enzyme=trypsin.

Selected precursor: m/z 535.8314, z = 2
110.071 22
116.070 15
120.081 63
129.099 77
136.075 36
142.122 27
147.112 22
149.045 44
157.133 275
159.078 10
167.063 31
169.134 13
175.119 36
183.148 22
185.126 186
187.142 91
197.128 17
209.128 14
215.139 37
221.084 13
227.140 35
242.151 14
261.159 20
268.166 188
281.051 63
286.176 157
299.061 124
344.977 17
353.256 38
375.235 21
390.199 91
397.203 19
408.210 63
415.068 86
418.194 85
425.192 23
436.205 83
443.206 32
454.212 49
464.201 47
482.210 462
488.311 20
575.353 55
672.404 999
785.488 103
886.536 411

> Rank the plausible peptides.
#1 AITLPSIISR (prob. 99%)

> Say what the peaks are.
  157.133 a2
  175.119 y1
  185.126 b2
  187.142 IT-CO internal
  197.128 IT-H2O internal
  215.139 IT internal
  268.166 b3-H2O
  286.176 b3
  375.235 y3
  575.353 y5
  672.404 y6
  785.488 y7
  886.536 y8

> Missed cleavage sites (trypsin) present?
None present.

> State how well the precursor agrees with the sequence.
By calculation the m/z is 535.8320, which means an error of -1.2 ppm.

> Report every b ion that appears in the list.
b2 and b3.